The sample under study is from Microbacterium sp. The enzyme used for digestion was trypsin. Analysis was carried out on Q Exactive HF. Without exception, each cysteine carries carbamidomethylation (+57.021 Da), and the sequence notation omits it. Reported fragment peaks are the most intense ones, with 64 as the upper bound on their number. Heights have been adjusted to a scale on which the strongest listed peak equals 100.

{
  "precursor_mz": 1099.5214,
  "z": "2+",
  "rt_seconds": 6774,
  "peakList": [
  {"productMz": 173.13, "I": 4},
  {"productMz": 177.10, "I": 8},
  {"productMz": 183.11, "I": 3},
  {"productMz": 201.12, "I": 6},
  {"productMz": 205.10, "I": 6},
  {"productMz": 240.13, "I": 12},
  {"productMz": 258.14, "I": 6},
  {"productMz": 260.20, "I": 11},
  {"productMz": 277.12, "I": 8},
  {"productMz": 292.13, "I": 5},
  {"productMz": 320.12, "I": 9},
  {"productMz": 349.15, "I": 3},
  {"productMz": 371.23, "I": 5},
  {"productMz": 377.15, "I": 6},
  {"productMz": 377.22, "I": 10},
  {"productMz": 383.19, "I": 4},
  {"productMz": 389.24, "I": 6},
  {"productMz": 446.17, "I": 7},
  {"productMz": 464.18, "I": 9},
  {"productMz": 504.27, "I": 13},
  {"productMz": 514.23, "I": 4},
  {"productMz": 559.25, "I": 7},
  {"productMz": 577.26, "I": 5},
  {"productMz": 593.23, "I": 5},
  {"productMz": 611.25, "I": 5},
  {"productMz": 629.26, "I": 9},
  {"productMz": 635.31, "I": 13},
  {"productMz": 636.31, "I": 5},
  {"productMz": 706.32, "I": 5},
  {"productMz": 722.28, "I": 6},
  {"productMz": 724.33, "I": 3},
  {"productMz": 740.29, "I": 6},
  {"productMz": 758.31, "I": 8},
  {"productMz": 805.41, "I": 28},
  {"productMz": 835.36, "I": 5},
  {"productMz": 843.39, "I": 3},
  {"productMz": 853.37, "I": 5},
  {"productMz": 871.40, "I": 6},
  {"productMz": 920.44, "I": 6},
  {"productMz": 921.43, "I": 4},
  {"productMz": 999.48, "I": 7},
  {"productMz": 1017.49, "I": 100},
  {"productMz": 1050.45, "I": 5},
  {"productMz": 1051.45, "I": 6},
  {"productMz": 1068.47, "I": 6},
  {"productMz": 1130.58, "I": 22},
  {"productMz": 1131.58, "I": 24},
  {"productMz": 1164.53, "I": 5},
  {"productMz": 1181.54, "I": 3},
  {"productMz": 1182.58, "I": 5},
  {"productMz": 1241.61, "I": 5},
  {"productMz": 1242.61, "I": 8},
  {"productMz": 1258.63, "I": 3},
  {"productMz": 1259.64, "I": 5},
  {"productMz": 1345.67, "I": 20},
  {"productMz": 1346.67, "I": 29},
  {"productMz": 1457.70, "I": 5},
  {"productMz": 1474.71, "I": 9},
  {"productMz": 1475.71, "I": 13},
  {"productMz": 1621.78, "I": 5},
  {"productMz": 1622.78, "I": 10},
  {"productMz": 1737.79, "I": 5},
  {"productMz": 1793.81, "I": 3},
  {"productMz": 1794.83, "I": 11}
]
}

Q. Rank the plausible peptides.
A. LSGFGDFESQLPDGLMDELK [99%]

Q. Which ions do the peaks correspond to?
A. 173.13 a2, 177.10 int GF-CO, 183.11 b2-H2O, 201.12 b2, 205.10 int GF, 240.13 b3-H2O, 258.14 b3, 260.20 y2, 277.12 int FE, 292.13 int SGF, 320.12 int FGD, 349.15 int SGFG, 371.23 y3-H2O, 377.15 int GFGD, 383.19 int LPDG, 389.24 y3, 504.27 y4, 514.23 int PDGLM, 559.25 b6-H2O, 577.26 b6, 629.26 int PDGLMD, 635.31 y5, 706.32 b7-H2O, 724.33 b7, 805.41 y7, 835.36 b8-H2O, 853.37 b8, 920.44 y8, 1017.49 y9, 1050.45 b10-H2O, 1051.45 b10-H2O M+1, 1068.47 b10, 1130.58 y10, 1131.58 y10 M+1, 1181.54 b11, 1241.61 y11-NH3, 1242.61 y11-NH3 M+1, 1258.63 y11, 1259.64 y11 M+1, 1345.67 y12, 1346.67 y12 M+1, 1457.70 y13-NH3, 1474.71 y13, 1475.71 y13 M+1, 1621.78 y14, 1793.81 y16

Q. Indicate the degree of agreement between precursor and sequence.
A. A theoretical m/z of 1099.5197 puts the error at +1.5 ppm.

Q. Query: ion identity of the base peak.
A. Peak m/z 1017.49 -> y9: the last 9 residues (PDGLMDELK), charge 1+.

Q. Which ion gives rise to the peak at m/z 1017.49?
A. At m/z 1017.49 the ion is y9, which denotes the last 9 residues (PDGLMDELK), charge 1+.